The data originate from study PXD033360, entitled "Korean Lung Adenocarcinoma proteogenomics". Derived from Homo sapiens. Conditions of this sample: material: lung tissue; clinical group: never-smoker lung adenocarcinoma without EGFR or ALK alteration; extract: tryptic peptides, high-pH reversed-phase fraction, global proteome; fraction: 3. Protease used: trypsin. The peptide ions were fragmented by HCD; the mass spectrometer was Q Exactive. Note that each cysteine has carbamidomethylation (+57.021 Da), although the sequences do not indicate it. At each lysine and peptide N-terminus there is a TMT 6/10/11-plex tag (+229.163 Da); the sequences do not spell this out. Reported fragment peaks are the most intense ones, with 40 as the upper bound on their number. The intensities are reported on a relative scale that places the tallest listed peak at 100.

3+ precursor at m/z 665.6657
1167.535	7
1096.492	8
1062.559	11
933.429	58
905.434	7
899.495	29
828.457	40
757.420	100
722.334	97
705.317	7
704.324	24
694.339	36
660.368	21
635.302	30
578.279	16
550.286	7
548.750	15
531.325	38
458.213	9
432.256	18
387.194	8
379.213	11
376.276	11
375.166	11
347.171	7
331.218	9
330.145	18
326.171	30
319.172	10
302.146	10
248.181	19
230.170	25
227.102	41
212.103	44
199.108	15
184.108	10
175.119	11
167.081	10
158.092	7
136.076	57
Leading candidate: TSCGSPNYAAPEVISGR (prob. 0.99)
Modifications: only the fixed ones | Elemental formula: C81[13C]4H136N23[15N]O29S | Monoisotopic mass: 1993.9730 Da | Mass error: +1.1 ppm | Intensity explained: 89% | Bond coverage: 13 of 16 | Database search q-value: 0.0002 | Precursor neutral mass: 1993.975 Da
Explained peaks: imm Y at 136.076, y1-NH3 at 158.092, y1 at 175.119, int(PN-CO) at 184.108, int(PE-CO) at 199.108, int(PN) at 212.103, int(PE) at 227.102, intact tag at 230.170, y3-NH3 at 302.146, y3 at 319.172, int(PEV) at 326.171, b1 at 331.218, int(PNY) at 375.166, y7 2+ at 379.213, y4 at 432.256, y5 at 531.325, a3 at 550.286, b3 at 578.279, b4 at 635.302, y6 at 660.368, a5 at 694.339, b5-H2O at 704.324, b5 at 722.334, y7 at 757.420, y8 at 828.457, y9 at 899.495, a7 at 905.434, b7 at 933.429, y10 at 1062.559, b8 at 1096.492, b9 at 1167.535